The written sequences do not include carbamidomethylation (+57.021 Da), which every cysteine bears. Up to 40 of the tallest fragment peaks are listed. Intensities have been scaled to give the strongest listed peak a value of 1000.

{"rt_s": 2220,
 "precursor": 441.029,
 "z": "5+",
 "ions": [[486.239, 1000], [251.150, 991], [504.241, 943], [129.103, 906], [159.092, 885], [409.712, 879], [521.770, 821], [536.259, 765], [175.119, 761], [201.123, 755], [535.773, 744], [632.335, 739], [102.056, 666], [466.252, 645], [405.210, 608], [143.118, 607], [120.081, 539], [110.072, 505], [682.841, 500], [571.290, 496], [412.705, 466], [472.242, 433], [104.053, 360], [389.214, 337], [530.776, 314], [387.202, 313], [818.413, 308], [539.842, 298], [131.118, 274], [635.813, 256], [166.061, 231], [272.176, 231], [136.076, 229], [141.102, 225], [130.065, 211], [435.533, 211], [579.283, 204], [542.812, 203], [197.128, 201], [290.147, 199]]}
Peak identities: 102.056 -> imm(E), 110.072 -> imm(H), 120.081 -> imm(F), 159.092 -> imm(W), 175.119 -> y1, 251.150 -> b2, 290.147 -> y2, 389.214 -> y3, 409.712 -> y6^2+, 412.705 -> b7^2+, 466.252 -> y7^2+, 486.239 -> b8^2+, 504.241 -> y4, 521.770 -> y8-18^2+, 530.776 -> y8^2+, 535.773 -> b9^2+, 571.290 -> b10^2+, 632.335 -> y5, 635.813 -> b11^2+, 818.413 -> y6
Assignment: LHQSSDRFVAELWKDVDR (confidence 0.99)
PTMs: none | Elemental formula: C97H149N29O30 | Monoisotopic mass: 2200.1025 Da | Protein match: Myosin-10 (MYH10, P35580) | Residues: 607-624 | Measured neutral mass: 2200.109 Da

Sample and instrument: Species sampled: Homo sapiens. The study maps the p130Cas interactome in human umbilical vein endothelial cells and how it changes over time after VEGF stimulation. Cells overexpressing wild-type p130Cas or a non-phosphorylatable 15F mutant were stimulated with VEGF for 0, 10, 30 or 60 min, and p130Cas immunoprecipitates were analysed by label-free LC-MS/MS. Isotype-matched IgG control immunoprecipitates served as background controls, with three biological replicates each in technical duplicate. For these spectra the fragmentation method was HCD.